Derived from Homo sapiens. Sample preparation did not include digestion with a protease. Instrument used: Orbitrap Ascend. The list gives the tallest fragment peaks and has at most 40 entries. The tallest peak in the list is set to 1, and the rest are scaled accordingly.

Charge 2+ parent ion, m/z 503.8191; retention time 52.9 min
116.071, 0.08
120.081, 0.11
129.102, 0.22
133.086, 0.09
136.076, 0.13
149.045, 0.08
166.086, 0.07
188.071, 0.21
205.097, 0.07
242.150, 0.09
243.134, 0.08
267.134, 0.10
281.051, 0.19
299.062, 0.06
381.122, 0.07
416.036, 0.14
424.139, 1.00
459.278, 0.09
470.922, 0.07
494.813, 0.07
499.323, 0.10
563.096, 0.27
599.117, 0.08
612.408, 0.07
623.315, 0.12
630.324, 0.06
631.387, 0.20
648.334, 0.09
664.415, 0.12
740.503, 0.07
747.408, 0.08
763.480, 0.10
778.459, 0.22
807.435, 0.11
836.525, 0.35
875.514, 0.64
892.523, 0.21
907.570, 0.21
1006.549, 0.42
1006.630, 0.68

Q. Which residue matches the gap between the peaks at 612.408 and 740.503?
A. Gap: 128.095 | Match: lysine (K) | Residue mass: 128.095

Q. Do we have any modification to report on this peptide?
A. None to report.

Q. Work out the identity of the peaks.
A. 1006.630: precursor | 836.525: y_7 | 907.570: y_8 | 120.081: imm(F) | 499.323: b_5 | 267.134: y_2 | 740.503: b_7 | 166.086: y_1 | 494.813: precursor-H2O++ | 612.408: b_6

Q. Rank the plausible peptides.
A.
- VASKILKTF (0.99)

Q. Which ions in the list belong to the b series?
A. b5, b6 and b7.

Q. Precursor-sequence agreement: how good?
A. m/z calculated: 503.8184. Resulting error: +1.4 ppm.

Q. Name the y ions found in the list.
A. y1, y2, y7 and y8.